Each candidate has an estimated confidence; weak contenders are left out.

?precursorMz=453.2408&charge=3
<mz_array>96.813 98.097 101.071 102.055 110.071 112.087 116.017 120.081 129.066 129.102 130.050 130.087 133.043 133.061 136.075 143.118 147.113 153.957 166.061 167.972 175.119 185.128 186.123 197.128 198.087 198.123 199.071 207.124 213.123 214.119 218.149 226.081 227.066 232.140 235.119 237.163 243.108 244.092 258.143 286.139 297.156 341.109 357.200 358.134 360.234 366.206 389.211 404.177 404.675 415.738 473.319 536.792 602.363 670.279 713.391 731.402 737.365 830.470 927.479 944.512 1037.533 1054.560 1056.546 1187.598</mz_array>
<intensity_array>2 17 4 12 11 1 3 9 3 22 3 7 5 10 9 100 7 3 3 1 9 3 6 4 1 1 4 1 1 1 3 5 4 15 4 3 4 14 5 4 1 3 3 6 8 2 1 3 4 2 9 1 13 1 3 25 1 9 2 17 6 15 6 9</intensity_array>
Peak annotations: 101.071: Q immonium, 102.055: E immonium, 112.087: R-NH3 immonium, 143.118: a_1, 175.119: y_1, 186.123: int. KG, 214.119: int. NV, 232.140: y_2, 237.163: y_4++, 243.108: int. QN, 244.092: int. DQ, 258.143: a_2, 286.139: b_2, 357.200: y_6-H2O++, 358.134: int. DQN, 360.234: y_3, 366.206: y_6++, 415.738: y_7++, 473.319: y_4, 536.792: y_9++, 602.363: y_5, 713.391: y_6-H2O, 731.402: y_6, 830.470: y_7, 927.479: y_8-NH3, 944.512: y_8, 1054.560: y_9-H2O, 1187.598: y_10
Candidate: [Carbamidomethyl]-IDQNVEELKGR (85%)
Modified residues: carbamidomethylation on the N-terminus | Calculated monoisotopic mass: 1356.6997 Da | Precursor error: +0.6 ppm | Explained intensity: 63% | Bonds covered: 10 of 10 | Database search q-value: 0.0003

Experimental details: The biological material was derived from Homo sapiens. CSF 50 ul, RapigestSF denaturation, DTT reduction, IAM alkylation, overnight trypsin digestion, desalting; nanoLC (EASY-nLC 1000) Q Exactive Plus, 120 min gradient, DDA HCD. Experimental condition: material: cerebrospinal fluid. Peptides were produced with trypsin as the protease. Fragment peaks have been charge-reduced to 1+ wherever their charge could be determined.